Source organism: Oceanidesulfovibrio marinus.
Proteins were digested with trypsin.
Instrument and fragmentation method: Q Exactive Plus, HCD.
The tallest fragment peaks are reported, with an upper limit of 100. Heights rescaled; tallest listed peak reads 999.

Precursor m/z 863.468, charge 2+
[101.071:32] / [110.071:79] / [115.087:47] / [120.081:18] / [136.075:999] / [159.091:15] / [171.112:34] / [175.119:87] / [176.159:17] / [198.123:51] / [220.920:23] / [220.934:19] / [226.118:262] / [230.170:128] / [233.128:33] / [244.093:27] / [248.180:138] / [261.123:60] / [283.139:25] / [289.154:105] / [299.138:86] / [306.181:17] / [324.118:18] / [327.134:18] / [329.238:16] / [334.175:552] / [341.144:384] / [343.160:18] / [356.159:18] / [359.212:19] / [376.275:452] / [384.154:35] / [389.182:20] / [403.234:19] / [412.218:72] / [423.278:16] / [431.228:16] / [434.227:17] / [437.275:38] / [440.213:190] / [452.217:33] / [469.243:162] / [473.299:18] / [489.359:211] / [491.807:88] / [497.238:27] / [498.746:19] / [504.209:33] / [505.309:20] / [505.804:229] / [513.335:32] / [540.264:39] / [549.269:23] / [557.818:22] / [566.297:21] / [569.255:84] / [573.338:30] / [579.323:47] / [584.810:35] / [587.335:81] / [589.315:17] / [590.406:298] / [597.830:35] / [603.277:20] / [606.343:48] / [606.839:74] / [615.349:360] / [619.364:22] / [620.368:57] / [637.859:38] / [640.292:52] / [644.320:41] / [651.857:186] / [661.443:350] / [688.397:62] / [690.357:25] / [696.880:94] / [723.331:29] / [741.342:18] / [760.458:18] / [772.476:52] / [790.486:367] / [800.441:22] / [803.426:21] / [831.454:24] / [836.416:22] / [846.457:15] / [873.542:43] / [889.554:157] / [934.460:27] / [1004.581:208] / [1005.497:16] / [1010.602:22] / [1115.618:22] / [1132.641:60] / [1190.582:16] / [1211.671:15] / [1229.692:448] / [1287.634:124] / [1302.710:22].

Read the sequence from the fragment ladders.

A neutral mass of 1724.921 Da follows from the precursor at m/z 863.468 with charge 2+.

Beginning at water plus a proton (19.018), read the y ions from the C-terminus:
y1 376.275: +357.257 = K(+229.16)
y2 489.359: +113.084 = L/I
y3 590.406: +101.047 = T
y4 661.443: +71.037 = A
y5 790.486: +129.043 = E
y6 889.554: +99.068 = V
y7 1004.581: +115.027 = D
y8 1132.641: +128.060 = Q
y9 1229.692: +97.051 = P
Subtract the last y ion from the whole peptide (MH+): 496.24 = a gap, not read here

The b-ion series, read from the N-terminus, with a start of 1.007 (one proton):
b2 171.112: +170.105 = perhaps A + V, or G + L/I (order unknown)
b3 334.175: +163.063 = Y
b4 497.238: +163.063 = Y

These steps get as far as [gap 170.105]YYPQDVEATLK[TMT6plex], leaving the gaps open. Any L could be I.

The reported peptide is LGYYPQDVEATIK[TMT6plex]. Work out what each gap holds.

Gap 170.105 -> LG (170.106)
Calculated mass 1724.919 Da; observed 1724.921 Da.

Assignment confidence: confident, 99%
Marked peaks:
136.075,Y immonium
334.175,b3
376.275,y1
1229.692,y9
341.144,int. PQD
790.486,y5
615.349,y9^2+
661.443,y4
590.406,y3
226.118,int. PQ
489.359,y2
1004.581,y7
440.213,int. PQDV
469.243,a4
889.554,y6
230.170,cleaved tag
696.880,y10^2+
299.138,int. YY-28
569.255,int. PQDVE
606.839,y9-17^2+
1132.641,y8
261.123,int. YP
772.476,y5-18
640.292,int. PQDVEA
198.123,int. PQ-28
606.343,y9-18^2+
384.154,int. GYY
171.112,b2
233.128,int. YP-28
504.209,int. YPQD
101.071,Q immonium
497.238,b4
244.093,int. QD
557.818,y8-18^2+
1115.618,y8-17
389.182,int. YPQ
343.160,int. QDV
327.134,int. YY
306.181,a3
1211.671,y9-18